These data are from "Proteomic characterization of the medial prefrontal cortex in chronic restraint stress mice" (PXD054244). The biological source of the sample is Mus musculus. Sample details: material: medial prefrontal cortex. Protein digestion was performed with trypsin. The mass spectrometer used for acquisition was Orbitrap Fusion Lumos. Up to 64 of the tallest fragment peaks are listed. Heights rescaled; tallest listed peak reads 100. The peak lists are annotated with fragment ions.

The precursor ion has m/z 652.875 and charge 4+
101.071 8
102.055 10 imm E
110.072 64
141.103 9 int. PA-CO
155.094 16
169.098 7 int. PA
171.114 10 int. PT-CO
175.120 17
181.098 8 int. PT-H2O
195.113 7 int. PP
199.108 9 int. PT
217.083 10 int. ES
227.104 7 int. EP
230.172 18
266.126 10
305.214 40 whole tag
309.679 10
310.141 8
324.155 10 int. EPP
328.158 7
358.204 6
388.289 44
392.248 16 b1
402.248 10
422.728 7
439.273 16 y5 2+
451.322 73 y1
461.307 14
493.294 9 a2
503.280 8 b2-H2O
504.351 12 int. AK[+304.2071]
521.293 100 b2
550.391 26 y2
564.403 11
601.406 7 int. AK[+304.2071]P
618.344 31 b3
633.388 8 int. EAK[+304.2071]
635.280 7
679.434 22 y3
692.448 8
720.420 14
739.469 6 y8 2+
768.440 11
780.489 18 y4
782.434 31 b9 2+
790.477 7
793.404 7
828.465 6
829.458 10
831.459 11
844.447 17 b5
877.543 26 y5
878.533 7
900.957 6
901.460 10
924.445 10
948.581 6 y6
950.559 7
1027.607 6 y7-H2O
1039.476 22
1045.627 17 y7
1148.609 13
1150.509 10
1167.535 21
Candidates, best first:
#1 [+304.2071]-SEPPESEAK[+304.2071]PAPTEVK[+304.2071] 0.99
Modified residues: a TMTpro tag on the N-terminus, a TMTpro tag on K9 and a TMTpro tag on K16
Formula: C97[13C]21H193N21[15N]6O37
Monoisotopic mass: 2607.4577 Da
Share of listed intensity explained: 57%
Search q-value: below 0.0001
Residues whose order the peaks leave open: P4-E5, S6-A8